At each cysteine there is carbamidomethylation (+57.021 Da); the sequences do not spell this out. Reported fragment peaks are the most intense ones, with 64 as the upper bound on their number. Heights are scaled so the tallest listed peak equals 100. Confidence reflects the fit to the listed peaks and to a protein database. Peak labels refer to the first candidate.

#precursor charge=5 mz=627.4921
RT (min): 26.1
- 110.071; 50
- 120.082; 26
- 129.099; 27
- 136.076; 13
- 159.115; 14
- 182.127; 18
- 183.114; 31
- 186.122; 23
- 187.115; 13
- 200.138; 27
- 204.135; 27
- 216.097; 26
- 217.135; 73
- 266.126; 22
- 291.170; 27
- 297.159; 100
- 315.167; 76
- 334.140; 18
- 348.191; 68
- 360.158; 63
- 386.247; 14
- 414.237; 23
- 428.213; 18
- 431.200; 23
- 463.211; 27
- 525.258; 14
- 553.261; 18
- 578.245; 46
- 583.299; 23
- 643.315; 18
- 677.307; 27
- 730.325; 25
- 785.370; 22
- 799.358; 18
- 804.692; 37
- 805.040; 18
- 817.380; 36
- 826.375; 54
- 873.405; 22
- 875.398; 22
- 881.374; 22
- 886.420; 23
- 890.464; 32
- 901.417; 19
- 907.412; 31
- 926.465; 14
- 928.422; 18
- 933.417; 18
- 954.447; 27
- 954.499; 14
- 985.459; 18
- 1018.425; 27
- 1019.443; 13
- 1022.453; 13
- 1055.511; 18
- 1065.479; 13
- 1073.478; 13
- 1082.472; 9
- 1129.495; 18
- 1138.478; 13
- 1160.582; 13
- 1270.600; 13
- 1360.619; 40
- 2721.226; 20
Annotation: 204.135 = y2; 291.170 = y3; 348.191 = y4; 463.211 = y5; 578.245 = y6; 677.307 = y7; 881.374 = y9; 1018.425 = y10; 933.417 = y18(2+); 1360.619 = y26(2+); 907.412 = y26(3+); 315.167 = b3; 414.237 = b4; 901.417 = y18-CH4SO(2+); 297.159 = b3-H2O; 159.115 = a2; 334.140 = internal-FDA; 360.158 = internal-PFD; 110.071 = imm. H; 120.082 = imm. F
Suggested sequence: VSQVPFDASSLHSNKTM[+15.9949]AAQHGM[+15.9949]VDDGSGK
Match confidence: probable
Molecular formula: C129H205N39O48S2
Precursor mass error: +0.0 ppm
Share of listed intensity explained: 44%
Bonds covered: 11 of 29

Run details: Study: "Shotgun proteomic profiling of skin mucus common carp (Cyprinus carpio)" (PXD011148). Sample from Cyprinus carpio. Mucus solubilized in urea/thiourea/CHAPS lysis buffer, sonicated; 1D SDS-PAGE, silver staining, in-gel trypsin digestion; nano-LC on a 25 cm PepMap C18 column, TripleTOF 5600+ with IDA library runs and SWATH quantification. Sample details: material: skin mucus; treatment: Ichthyophthirius multifiliis exposure by cohabitation; time: 1 day post-exposure; group: exposed 1 day. The protease here was trypsin. These spectra were measured on TripleTOF 5600.